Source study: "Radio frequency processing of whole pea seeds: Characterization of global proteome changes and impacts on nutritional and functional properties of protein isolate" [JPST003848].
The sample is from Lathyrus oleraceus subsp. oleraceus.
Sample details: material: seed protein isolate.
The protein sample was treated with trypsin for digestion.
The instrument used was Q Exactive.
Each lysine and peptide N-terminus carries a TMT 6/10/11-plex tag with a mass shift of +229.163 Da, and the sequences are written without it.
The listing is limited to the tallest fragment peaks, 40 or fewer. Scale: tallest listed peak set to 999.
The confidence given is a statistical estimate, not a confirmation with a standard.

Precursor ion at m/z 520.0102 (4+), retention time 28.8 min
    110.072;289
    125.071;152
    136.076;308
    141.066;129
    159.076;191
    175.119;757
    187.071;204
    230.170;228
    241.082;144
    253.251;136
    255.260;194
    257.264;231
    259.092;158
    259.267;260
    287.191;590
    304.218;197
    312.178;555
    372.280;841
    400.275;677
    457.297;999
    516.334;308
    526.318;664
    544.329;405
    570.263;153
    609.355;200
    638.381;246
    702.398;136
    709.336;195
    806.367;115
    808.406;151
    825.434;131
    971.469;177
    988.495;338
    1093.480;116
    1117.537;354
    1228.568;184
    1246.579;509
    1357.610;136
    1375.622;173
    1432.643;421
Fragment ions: y1 at 175.119, y2 at 312.178, y4 at 570.263, y6 at 825.434, y7 at 988.495, y8 at 1117.537, y9 at 1246.579, y10 at 1375.622, y11 at 1432.643, b1 at 287.191, b2 at 400.275, b3 at 457.297, b4 at 544.329, b6 at 702.398, y5-NH3 at 709.336, y6-NH3 at 808.406, y7-NH3 at 971.469, y9-H2O at 1228.568, y10-H2O at 1357.610, b4-H2O at 526.318, a2 at 372.280, a4 at 516.334, int TG-H2O at 141.066, int TG at 159.076, int GE at 187.071, int EE-H2O at 241.082, int EE at 259.092, H immonium at 110.072, Y immonium at 136.076, intact tag at 230.170
ID: GIGSTGEEEYVREEHR, 0.99
Modified residues: only the fixed ones; Error: +2.0 ppm; Explained intensity: 85%; Bond coverage: 13 of 15; Measured neutral mass: 2076.012 Da; Order taken from the database: V11-R12